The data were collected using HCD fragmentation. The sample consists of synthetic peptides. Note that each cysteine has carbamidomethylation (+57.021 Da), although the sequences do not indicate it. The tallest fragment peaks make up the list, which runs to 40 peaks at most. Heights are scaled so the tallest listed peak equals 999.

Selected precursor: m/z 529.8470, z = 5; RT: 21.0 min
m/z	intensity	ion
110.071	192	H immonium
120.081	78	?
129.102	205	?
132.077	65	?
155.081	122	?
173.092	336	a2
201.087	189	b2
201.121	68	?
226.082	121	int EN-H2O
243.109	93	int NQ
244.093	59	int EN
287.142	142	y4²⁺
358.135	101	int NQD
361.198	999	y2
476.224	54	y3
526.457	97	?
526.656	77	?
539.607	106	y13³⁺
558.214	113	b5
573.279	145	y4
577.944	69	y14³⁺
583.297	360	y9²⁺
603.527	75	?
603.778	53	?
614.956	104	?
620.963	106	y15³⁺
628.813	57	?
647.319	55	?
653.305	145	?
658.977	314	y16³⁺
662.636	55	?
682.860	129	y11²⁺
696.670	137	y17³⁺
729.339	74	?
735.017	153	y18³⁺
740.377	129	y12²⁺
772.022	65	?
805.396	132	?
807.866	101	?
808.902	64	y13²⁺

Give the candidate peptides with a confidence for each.
AENQDLNEDHDAKPRQPNPDWR [0.99]

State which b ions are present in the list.
b2 and b5.